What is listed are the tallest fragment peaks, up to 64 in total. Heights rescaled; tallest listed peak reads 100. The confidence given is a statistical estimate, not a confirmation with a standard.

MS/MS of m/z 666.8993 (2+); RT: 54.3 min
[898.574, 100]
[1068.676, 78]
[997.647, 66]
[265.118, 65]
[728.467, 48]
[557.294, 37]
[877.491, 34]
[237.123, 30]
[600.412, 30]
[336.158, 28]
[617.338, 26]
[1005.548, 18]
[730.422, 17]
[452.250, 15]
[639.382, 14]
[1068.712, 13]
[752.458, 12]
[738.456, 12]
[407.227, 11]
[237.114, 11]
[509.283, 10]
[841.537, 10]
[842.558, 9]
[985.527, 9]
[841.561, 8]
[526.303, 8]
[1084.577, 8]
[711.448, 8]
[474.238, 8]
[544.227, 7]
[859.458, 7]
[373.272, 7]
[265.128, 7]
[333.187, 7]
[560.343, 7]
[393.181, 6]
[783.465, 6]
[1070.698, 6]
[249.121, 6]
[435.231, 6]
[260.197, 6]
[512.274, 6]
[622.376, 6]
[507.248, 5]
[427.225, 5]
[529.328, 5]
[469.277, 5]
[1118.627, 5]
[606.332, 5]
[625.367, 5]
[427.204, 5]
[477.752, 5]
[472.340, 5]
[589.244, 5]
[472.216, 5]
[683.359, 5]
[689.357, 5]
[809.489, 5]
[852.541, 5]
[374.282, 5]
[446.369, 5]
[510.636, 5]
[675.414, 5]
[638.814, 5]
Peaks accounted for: {"260.197": "y2 +LK", "600.412": "y5 +QVL", "728.467": "y6 +Q", "841.561": "y7 +I", "898.574": "y8 +G", "997.647": "y9 +V", "1068.676": "y10 +A", "265.118": "b2 +TY", "336.158": "b3 +A", "435.231": "b4 +V", "711.448": "y6-NH3", "474.238": "b5-H2O", "237.123": "a2", "469.277": "IQQV internal"}
Rank 1: TYAVGIQQVLLK - very high
Modifications: none; Formula: C62H105N15O17; Error: +2.1 ppm; Intensity explained: 52%; Cleavages seen: 7 of 11; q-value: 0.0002; Protein: Importin-8 (IPO8, O15397)

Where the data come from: Taxonomy: Homo sapiens. Enzymatic digestion was performed using trypsin.